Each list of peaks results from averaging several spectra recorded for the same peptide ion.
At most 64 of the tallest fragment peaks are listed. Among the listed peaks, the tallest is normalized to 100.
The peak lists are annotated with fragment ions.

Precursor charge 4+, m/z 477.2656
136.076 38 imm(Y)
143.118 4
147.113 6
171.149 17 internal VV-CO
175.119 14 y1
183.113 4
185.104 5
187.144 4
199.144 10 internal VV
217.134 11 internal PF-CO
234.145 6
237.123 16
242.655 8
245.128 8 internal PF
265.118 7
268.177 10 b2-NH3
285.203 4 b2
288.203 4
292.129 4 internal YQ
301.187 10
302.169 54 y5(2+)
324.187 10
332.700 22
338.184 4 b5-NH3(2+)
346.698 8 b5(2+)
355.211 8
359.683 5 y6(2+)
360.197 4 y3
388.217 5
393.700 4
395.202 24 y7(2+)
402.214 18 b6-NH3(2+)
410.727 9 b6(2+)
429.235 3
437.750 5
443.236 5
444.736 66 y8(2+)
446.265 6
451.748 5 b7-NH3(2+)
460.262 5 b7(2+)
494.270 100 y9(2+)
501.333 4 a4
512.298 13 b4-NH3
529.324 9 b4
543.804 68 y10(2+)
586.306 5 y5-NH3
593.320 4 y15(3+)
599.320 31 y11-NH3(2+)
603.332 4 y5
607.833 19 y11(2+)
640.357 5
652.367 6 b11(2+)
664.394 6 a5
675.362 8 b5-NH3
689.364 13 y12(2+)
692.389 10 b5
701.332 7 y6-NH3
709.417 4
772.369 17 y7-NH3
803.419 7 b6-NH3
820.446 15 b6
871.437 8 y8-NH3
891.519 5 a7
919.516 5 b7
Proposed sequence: KRPFYQVVVADSRNAR
Est. probability: 0.99
Also possible: none found
Formula: C84H136N28O23
Monoisotopic mass: 1905.0333 Da
Bonds covered: 12 of 15
Protein: Small ribosomal subunit protein bS16 (rpsP, P0A7T3)
Order not shown by the fragments: P3-F4, S12-R13, N14-A15

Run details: Taxonomy: Escherichia coli. Ions fragmented via HCD.